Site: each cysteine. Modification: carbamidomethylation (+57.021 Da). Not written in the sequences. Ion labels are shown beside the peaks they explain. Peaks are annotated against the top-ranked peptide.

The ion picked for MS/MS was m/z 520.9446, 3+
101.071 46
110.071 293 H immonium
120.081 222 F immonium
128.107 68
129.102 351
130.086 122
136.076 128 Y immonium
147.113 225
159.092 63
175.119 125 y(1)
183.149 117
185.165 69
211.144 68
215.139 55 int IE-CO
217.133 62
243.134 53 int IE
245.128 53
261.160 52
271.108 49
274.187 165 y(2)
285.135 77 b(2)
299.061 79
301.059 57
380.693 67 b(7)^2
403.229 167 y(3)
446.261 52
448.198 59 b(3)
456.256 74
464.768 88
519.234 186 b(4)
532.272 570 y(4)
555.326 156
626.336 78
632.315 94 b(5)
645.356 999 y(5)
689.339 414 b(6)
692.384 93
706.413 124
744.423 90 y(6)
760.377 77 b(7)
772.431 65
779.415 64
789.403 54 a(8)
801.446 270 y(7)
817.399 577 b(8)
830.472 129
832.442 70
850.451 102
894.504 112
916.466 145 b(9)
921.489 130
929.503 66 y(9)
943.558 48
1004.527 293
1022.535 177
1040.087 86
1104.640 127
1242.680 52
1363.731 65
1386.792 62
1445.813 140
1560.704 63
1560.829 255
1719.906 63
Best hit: HFYALGAGVIEEVR - 0.99
Formula: C72H109N19O20 | Monoisotopic mass: 1559.8096 Da | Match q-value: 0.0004 | Precursor neutral mass: 1559.812 Da | Order not shown by the fragments: H1-F2

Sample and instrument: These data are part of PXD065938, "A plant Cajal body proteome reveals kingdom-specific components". Taxon: Nicotiana benthamiana. Conditions of this sample: material: leaf nuclear fractions and isolated Cajal bodies; extract: fluorescence-activated sorted nuclei and particles, crosslink reversed; method: label-free, Orbitrap Exploris 480, top20 HCD; pooled peak list. Proteolysis: trypsin. Fragment peaks have been charge-reduced to 1+ wherever their charge could be determined.